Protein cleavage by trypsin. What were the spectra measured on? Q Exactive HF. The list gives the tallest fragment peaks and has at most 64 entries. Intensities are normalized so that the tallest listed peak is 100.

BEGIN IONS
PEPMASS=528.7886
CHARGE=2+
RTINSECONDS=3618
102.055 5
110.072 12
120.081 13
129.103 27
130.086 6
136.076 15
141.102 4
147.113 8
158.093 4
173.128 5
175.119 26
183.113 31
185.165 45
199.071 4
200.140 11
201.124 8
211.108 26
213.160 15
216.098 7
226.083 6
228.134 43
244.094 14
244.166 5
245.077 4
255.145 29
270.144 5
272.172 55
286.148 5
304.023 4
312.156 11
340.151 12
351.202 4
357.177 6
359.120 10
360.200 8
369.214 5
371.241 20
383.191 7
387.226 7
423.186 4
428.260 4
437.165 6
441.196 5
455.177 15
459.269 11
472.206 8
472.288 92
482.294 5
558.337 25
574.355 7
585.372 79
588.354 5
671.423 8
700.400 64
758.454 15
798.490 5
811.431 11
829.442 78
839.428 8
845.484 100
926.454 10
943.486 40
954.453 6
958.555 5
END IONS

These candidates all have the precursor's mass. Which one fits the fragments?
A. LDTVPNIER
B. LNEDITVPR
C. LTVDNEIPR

B (LNEDITVPR). Matched b and y ions per candidate: 2 for A, 11 for B and 3 for C.

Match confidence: almost certain
Assigned peaks:
* 175.119 = y1
* 272.172 = y2
* 371.241 = y3
* 472.288 = y4
* 585.372 = y5
* 700.400 = y6
* 829.442 = y7
* 943.486 = y8
* 228.134 = b2
* 357.177 = b3
* 472.206 = b4
* 158.093 = y1-NH3
* 255.145 = y2-NH3
* 811.431 = y7-H2O
* 926.454 = y8-NH3
* 211.108 = b2-NH3
* 340.151 = b3-NH3
* 455.177 = b4-NH3
* 200.140 = a2
* 173.128 = internal-TV-CO
* 183.113 = internal-TV-H2O
* 201.124 = internal-TV
* 216.098 = internal-NE-CO
* 226.083 = internal-NE-H2O
* 244.094 = internal-NE
* 245.077 = internal-ED
* 359.120 = internal-NED
* 102.055 = imm. E